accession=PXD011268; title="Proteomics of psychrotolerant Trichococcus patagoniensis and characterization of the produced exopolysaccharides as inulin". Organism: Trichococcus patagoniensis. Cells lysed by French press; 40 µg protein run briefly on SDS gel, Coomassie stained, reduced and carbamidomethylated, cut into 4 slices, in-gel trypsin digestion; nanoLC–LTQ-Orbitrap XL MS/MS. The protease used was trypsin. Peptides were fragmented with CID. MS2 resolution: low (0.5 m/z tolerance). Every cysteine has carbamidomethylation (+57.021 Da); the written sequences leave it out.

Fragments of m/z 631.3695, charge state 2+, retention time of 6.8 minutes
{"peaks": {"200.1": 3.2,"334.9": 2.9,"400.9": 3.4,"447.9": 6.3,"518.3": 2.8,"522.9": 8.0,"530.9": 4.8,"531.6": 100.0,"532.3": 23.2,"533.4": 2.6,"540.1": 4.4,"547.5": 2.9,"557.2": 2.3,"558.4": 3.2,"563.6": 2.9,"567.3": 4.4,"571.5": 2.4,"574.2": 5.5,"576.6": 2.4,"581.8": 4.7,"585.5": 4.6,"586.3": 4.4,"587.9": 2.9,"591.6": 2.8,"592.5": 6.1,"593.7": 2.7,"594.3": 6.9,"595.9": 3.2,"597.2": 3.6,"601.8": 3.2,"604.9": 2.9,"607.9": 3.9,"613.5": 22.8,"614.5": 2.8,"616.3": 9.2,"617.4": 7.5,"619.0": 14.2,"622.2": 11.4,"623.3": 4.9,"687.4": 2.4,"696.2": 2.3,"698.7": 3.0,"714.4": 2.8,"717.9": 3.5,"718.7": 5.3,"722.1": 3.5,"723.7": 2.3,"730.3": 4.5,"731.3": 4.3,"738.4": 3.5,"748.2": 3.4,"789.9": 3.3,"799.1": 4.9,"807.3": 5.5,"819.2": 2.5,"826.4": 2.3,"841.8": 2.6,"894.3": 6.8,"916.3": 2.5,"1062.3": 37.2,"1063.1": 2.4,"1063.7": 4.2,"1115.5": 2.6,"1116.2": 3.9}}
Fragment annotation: b_2+ 200.1; y_10++ 531.6; b_6+ 540.1; y_5+ 594.3; precursor-H2O++ 622.2; y_8+ 894.3; y_10+ 1062.3; y_10+ 13C 1063.1; b_11+ 1115.5
Peptide: AKPATAKGQYVK, probability 98%
Calculated mass: 1260.7190 Da; Intensity explained: 40%; Source protein: Large ribosomal subunit protein uL1 (rplA, A0A2T5IJB3); Organism: Trichococcus patagoniensis